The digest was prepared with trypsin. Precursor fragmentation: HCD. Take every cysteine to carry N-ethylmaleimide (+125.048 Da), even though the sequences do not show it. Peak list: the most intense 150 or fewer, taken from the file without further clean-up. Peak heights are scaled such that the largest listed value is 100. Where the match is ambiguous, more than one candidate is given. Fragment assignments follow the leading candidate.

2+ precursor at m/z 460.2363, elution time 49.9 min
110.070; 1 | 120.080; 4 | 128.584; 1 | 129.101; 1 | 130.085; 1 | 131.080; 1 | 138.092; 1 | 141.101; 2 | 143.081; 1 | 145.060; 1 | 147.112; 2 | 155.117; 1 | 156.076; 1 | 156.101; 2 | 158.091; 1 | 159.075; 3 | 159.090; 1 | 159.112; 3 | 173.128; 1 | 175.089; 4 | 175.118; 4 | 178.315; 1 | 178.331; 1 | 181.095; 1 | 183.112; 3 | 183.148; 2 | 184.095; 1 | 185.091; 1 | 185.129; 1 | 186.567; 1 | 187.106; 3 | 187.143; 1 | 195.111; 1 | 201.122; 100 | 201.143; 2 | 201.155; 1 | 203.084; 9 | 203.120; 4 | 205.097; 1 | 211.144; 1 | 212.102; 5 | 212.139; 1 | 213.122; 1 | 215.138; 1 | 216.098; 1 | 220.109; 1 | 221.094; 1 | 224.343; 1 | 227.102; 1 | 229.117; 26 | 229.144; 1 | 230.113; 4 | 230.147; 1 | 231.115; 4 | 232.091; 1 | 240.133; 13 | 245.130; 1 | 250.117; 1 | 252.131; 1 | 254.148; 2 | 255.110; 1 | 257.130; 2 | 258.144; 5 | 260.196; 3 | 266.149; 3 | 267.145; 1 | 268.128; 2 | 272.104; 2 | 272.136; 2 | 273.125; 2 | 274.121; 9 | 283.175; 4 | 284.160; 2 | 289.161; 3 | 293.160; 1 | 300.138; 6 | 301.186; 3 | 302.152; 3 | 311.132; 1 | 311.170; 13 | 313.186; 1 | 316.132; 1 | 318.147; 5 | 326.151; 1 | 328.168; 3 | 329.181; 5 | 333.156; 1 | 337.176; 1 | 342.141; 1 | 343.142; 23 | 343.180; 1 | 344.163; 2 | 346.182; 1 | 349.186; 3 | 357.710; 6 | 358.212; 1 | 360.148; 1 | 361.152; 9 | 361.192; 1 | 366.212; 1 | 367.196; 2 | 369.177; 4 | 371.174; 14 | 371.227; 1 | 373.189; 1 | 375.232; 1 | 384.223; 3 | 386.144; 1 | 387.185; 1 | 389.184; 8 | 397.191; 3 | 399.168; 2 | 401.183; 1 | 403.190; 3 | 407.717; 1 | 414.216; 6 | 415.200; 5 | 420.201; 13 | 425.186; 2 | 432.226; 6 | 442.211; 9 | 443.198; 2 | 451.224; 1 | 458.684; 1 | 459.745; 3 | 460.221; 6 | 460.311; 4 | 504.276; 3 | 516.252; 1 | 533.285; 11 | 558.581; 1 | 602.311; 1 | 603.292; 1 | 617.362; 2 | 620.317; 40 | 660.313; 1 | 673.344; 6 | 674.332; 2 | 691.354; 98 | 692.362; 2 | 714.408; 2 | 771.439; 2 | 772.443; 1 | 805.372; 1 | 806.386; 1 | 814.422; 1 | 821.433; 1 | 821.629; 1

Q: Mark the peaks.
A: 175.118 is y1 +R | 289.161 is y2 +N | 420.201 is y3 +M | 533.285 is y4 +I | 267.145 is y4²⁺ | 620.317 is y5 +S | 691.354 is y6 +A | 346.182 is y6²⁺ | 229.117 is b2 +DI | 387.185 is b4 +AS | 158.091 is y1-NH3 | 272.136 is y2-NH3 | 516.252 is y4-NH3 | 602.311 is y5-H2O | 603.292 is y5-NH3 | 302.152 is y5-NH3²⁺ | 673.344 is y6-H2O | 674.332 is y6-NH3 | 337.176 is y6-H2O²⁺ | 369.177 is b4-H2O | 201.122 is a2 | 451.224 is precursor-H2O²⁺ | 131.080 is int. AS-CO | 159.075 is int. AS | 185.129 is int. IA | 245.130 is int. IM | 692.362 is y6 13C

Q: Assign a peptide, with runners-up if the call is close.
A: DIASIMNR
How sure: 0.99

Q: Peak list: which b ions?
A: b2 and b4.

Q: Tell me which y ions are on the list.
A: y1, y2, y3, y4, y5 and y6.

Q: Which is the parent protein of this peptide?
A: Tyrosine aminotransferase (AAT19DRAFT_16065, A0A2T0A5M2, Rhodotorula toruloides), residues 221 to 228; the same sequence is also encoded elsewhere (other genes: 2).

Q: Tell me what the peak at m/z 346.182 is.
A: The peak at m/z 346.182 is y6²⁺: the last 6 residues (ASIMNR), charge 2+.